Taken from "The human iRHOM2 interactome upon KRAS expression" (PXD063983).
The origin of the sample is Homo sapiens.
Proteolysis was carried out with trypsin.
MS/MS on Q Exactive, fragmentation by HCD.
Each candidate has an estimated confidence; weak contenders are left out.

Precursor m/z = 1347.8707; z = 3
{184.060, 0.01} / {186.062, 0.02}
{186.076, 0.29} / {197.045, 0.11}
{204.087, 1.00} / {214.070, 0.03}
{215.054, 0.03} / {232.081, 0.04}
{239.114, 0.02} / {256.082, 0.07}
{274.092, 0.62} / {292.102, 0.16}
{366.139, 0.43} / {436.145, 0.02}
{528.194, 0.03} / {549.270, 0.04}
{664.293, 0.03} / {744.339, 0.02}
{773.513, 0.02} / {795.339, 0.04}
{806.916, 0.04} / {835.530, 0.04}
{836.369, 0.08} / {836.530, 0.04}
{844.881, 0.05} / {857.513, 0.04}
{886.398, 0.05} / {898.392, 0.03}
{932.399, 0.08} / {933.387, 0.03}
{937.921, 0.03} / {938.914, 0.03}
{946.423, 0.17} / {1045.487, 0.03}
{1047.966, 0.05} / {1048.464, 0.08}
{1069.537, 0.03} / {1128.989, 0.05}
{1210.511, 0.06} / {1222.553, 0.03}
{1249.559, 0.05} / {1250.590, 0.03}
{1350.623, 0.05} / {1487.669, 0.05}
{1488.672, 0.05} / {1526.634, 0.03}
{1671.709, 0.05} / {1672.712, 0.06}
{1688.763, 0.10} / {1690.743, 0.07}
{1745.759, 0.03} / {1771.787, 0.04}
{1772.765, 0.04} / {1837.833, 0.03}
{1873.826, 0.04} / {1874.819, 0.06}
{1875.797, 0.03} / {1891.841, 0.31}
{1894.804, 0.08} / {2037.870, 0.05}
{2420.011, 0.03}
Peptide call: SN[Glycan:HexNAc4Hex5Fuc1NeuAc2]HTGFLHMDC[Carbamidomethyl]EIK via the M+2 peak
Certainty: highly likely, 90%
Modified residues: an N-glycan of composition HexNAc4Hex5Fuc1NeuAc2 on N2 and carbamidomethylation on C11 | Chemical formula: C161H255N27O88S2 | Monoisotopic mass: 4038.5750 Da | Matched intensity: 72% | Species: Homo sapiens | Neutral mass: 4040.590 Da (M+2 peak)
What each peak is:
{184.060, 0.01} [?] / {186.062, 0.02} [?]
{186.076, 0.29} [HexNAc-H2O] / {197.045, 0.11} [?]
{204.087, 1.00} [HexNAc] / {214.070, 0.03} [?]
{215.054, 0.03} [?] / {232.081, 0.04} [?]
{239.114, 0.02} [HT internal] / {256.082, 0.07} [?]
{274.092, 0.62} [NeuAc-H2O] / {292.102, 0.16} [NeuAc]
{366.139, 0.43} [HexHexNAc] / {436.145, 0.02} [?]
{528.194, 0.03} [Hex2HexNAc] / {549.270, 0.04} [y4+]
{664.293, 0.03} [y5+] / {744.339, 0.02} [y12++]
{773.513, 0.02} [?] / {795.339, 0.04} [y6+]
{806.916, 0.04} [?] / {835.530, 0.04} [?]
{836.369, 0.08} [?] / {836.530, 0.04} [?]
{844.881, 0.05} [Y0++] / {857.513, 0.04} [?]
{886.398, 0.05} [?] / {898.392, 0.03} [?]
{932.399, 0.08} [y7+] / {933.387, 0.03} [?]
{937.921, 0.03} [?] / {938.914, 0.03} [?]
{946.423, 0.17} [Y1++] / {1045.487, 0.03} [y8+]
{1047.966, 0.05} [Y2++] / {1048.464, 0.08} [Y2++ iso1]
{1069.537, 0.03} [?] / {1128.989, 0.05} [Y3++]
{1210.511, 0.06} [?] / {1222.553, 0.03} [?]
{1249.559, 0.05} [y10+] / {1250.590, 0.03} [?]
{1350.623, 0.05} [y11+] / {1487.669, 0.05} [y12+]
{1488.672, 0.05} [y12+ iso1] / {1526.634, 0.03} [?]
{1671.709, 0.05} [?] / {1672.712, 0.06} [?]
{1688.763, 0.10} [Y0+] / {1690.743, 0.07} [?]
{1745.759, 0.03} [?] / {1771.787, 0.04} [?]
{1772.765, 0.04} [?] / {1837.833, 0.03} [?]
{1873.826, 0.04} [?] / {1874.819, 0.06} [?]
{1875.797, 0.03} [?] / {1891.841, 0.31} [Y1+]
{1894.804, 0.08} [?] / {2037.870, 0.05} [Y1+Fuc+]
{2420.011, 0.03} [?]